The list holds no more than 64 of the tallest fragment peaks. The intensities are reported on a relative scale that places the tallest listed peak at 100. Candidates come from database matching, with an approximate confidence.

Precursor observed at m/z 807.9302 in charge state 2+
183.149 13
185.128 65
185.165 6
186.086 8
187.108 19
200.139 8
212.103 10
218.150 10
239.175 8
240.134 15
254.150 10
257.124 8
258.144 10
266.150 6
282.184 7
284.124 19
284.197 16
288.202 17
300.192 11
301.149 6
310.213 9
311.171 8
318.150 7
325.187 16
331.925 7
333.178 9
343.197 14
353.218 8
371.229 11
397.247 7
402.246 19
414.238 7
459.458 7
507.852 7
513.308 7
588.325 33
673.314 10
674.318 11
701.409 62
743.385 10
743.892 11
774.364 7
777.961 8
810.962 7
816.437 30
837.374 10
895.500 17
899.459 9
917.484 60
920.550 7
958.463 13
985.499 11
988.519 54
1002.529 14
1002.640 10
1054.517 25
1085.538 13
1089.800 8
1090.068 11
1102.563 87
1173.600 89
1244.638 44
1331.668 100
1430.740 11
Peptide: ALVSAANATDLWNLR [confident]
Precursor mass error: -4.2 ppm
Intensity explained: 64%
Organism: Chlorobaculum tepidum
Residues whose order the peaks leave open: A1-L2, L14-R15
Labelled peaks: 185.128 [b2], 186.086 [internal-AN], 240.134 [internal-VSA-H2O], 257.124 [internal-AAN], 258.144 [internal-VSA], 284.197 [b3], 288.202 [y2], 353.218 [b4-H2O], 371.229 [b4], 402.246 [y3], 513.308 [b6], 588.325 [y4], 701.409 [y5], 816.437 [y6], 917.484 [y7], 988.519 [y8], 1085.538 [y9-NH3], 1102.563 [y9], 1173.600 [y10], 1244.638 [y11], 1331.668 [y12], 1430.740 [y13]
Likely interfering peptide: SVLAPNLRTEQLLPITPEGGDAK [z=3] - 187.108 [b2], 218.150 [y2], 300.192 [b3], 333.178 [y3], 673.314 [y7], 774.364 [y8]

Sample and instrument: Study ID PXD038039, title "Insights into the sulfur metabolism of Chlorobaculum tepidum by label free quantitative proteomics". Taxonomy: Chlorobaculum tepidum TLS. The sample: material: whole cell lysate; time: 40 hours post incubation. Digestion protease: trypsin. MS2 fragmentation method: HCD.